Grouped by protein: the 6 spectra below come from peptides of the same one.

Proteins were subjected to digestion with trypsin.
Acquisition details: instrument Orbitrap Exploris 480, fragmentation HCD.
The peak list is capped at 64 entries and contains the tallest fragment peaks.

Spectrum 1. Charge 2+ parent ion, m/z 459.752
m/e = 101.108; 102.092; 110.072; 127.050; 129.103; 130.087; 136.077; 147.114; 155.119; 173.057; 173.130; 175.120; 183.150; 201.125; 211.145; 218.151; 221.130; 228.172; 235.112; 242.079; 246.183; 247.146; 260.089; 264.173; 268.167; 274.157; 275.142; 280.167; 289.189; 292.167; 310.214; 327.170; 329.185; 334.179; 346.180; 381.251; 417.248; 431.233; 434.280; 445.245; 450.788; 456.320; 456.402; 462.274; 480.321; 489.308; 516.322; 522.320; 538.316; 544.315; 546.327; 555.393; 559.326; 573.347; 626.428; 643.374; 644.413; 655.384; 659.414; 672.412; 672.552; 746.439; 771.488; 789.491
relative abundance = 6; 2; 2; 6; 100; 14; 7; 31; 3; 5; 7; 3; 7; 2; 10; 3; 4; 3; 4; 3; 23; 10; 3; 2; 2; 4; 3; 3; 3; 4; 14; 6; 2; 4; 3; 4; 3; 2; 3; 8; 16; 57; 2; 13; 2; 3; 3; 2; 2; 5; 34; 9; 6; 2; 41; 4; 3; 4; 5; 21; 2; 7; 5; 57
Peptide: GDSLGSIAAK - very strong, 99%
Labelled peaks:
| m/z | ion |
|---|---|
| 101.108 | K immonium |
| 129.103 | y1-H2O |
| 130.087 | y1-NH3 |
| 147.114 | y1 |
| 173.057 | b2 |
| 201.125 | y2-NH3 |
| 218.151 | y2 |
| 242.079 | b3-H2O |
| 260.089 | b3 |
| 289.189 | y3 |
| 489.308 | y5 |
| 546.327 | y6 |
| 659.414 | y7 |
| 746.439 | y8 |
Probably co-isolated: KYAVPIVK/2 at m/z 459.30, with y2 246.183, b2 292.167, y4 456.320, b4 462.274, y5 555.393, b5 559.326, y6 626.428, b6 672.412, y7 789.491

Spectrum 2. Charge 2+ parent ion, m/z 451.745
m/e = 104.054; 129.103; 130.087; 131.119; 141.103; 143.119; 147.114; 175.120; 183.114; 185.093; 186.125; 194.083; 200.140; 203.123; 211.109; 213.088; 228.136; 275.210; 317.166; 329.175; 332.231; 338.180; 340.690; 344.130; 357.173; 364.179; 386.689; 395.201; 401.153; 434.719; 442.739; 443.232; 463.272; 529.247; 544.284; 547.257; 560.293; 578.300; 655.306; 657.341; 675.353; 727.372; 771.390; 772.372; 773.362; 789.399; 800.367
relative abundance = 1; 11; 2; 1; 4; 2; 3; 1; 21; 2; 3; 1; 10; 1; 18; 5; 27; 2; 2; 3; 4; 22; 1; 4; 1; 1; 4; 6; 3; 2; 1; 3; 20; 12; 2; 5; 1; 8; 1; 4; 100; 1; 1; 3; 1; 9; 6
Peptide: LNPDMGKK - very strong, 99%
Labelled peaks:
| m/z | ion |
|---|---|
| 104.054 | M immonium |
| 129.103 | y1-H2O |
| 130.087 | y1-NH3 |
| 147.114 | y1 |
| 185.093 | int(PD-CO) |
| 186.125 | int(GK) |
| 200.140 | a2 |
| 211.109 | b2-NH3 |
| 213.088 | int(PD) |
| 228.136 | b2 |
| 275.210 | y2 |
| 317.166 | int(MGK) |
| 329.175 | y6-H2O++ |
| 332.231 | y3 |
| 338.180 | y6++ |
| 344.130 | int(PDM) |
| 386.689 | y7-NH3++ |
| 395.201 | y7++ |
| 401.153 | int(PDMG) |
| 442.739 | precursor-H2O++ |
| 443.232 | precursor-NH3++ |
| 463.272 | y4 |
| 529.247 | int(PDMGK) |
| 560.293 | y5-H2O |
| 578.300 | y5 |
| 657.341 | y6-H2O |
| 675.353 | y6 |
| 771.390 | y7-H2O |
| 772.372 | y7-NH3 |
| 789.399 | y7 |

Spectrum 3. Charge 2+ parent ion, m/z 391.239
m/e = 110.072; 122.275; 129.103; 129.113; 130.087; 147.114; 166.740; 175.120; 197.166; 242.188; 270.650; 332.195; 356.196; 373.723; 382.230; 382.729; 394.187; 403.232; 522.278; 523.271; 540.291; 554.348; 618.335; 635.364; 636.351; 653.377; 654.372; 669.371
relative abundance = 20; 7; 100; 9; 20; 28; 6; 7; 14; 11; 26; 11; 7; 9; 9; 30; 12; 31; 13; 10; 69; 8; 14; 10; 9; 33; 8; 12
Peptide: KLHAGQK - very strong, 99%
Labelled peaks:
| m/z | ion |
|---|---|
| 110.072 | H immonium |
| 129.103 | y1-H2O |
| 130.087 | y1-NH3 |
| 147.114 | y1 |
| 242.188 | b2 |
| 270.650 | y5++ |
| 332.195 | y3 |
| 382.729 | precursor-NH3++ |
| 394.187 | int(HAGQ) |
| 403.232 | y4 |
| 540.291 | y5 |
| 618.335 | b6-NH3 |
| 635.364 | b6 |
| 636.351 | y6-NH3 |
| 653.377 | y6 |

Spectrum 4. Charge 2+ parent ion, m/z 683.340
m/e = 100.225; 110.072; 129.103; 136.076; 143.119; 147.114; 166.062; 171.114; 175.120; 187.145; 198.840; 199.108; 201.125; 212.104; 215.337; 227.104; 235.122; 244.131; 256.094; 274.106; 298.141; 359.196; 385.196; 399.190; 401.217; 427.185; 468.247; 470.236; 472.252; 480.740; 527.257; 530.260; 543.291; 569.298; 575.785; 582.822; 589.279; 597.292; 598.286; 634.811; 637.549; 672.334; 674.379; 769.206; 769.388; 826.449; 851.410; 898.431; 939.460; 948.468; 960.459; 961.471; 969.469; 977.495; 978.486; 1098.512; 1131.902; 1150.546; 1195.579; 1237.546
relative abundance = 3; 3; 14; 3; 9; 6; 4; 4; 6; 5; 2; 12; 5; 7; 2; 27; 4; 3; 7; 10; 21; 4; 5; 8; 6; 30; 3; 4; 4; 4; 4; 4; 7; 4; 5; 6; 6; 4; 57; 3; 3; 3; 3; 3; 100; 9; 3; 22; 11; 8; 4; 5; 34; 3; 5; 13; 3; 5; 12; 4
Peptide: GLPEAEPEAAPER - very strong, 99%
Labelled peaks:
| m/z | ion |
|---|---|
| 143.119 | a2 |
| 171.114 | b2 |
| 175.120 | y1 |
| 199.108 | int(PE-CO) |
| 227.104 | int(PE) |
| 298.141 | int(PEA) |
| 385.196 | y7++ |
| 401.217 | y3 |
| 427.185 | int(PEAE) |
| 468.247 | b5 |
| 472.252 | y4 |
| 543.291 | y5 |
| 569.298 | a6 |
| 589.279 | y11-H2O++ |
| 597.292 | b6 |
| 598.286 | y11++ |
| 672.334 | y6 |
| 769.388 | y7 |
| 898.431 | y8 |
| 969.469 | y9 |
| 1098.512 | y10 |

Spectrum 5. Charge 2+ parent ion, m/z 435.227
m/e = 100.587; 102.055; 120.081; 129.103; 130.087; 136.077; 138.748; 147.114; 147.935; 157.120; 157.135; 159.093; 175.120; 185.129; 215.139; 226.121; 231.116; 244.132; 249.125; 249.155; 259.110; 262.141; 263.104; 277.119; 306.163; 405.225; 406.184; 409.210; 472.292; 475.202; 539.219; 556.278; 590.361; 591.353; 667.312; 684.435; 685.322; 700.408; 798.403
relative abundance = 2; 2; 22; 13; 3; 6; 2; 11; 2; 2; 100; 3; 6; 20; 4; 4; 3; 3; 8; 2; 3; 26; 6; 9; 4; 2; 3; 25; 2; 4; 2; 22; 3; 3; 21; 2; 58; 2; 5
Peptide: AIEFFDK - very strong, 99%
Labelled peaks:
| m/z | ion |
|---|---|
| 102.055 | E immonium |
| 120.081 | F immonium |
| 129.103 | y1-H2O |
| 130.087 | y1-NH3 |
| 147.114 | y1 |
| 157.135 | a2 |
| 185.129 | b2 |
| 244.132 | y2-H2O |
| 249.125 | int(EF-CO) |
| 259.110 | int(EF-H2O) |
| 262.141 | y2 |
| 263.104 | int(FD) |
| 277.119 | int(EF) |
| 409.210 | y3 |
| 539.219 | int(EFFD) |
| 556.278 | y4 |
| 667.312 | y5-H2O |
| 685.322 | y5 |
| 798.403 | y6 |

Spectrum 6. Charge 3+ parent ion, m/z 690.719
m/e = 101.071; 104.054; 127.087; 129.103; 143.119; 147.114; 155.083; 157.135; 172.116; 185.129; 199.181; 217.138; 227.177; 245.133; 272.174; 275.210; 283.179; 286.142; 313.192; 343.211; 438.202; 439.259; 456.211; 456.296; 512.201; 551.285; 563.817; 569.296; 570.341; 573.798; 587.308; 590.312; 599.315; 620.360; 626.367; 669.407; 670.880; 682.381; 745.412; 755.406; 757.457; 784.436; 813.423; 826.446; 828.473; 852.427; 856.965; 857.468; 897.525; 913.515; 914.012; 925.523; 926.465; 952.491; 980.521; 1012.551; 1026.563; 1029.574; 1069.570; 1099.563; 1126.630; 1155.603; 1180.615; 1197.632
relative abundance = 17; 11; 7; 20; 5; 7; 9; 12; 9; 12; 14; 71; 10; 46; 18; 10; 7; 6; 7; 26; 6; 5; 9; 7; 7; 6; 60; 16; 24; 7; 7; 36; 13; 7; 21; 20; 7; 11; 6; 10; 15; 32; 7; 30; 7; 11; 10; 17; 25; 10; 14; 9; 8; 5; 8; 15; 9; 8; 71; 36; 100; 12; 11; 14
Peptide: MLIGDSLTIPGGSAPAKADKK - very strong, 99%
Labelled peaks:
| m/z | ion |
|---|---|
| 104.054 | M immonium |
| 129.103 | y1-H2O |
| 147.114 | y1 |
| 217.138 | a2 |
| 245.133 | b2 |
| 275.210 | y2 |
| 286.142 | int(IGD) |
| 563.817 | y12++ |
| 620.360 | y13++ |
| 670.880 | y14++ |
| 757.457 | y7 |
| 813.423 | b8-H2O |
| 856.965 | y18++ |
| 857.468 | y18++ 13C |
| 897.525 | y9-H2O |
| 913.515 | y19++ |
| 914.012 | y19++ 13C |
| 1012.551 | y11-NH3 |
| 1029.574 | y11 |
| 1126.630 | y12 |
| 1155.603 | b12 |
Probably co-isolated: LAQGDLDVNIAPR/2 at m/z 691.38, with b2 185.129, y2 272.174, y3 343.211, y4 456.296, y5 570.341, y6 669.407, y7 784.436, b9 926.465, y10 1069.570, y11 1197.632

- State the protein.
  Peptidoglycan-binding protein (C3Y92_06160, A0A4P6HJ27, Solidesulfovibrio carbinolicus).

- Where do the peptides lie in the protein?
  MLIGDSLTIPGGSAPAKADKK (62-82), GDSLGSIAAK (143-152), LNPDMGKK (241-248), KLHAGQK (248-254), GLPEAEPEAAPER (274-286), AIEFFDK (332-338).

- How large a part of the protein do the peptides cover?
  14% (65 of 460 residues).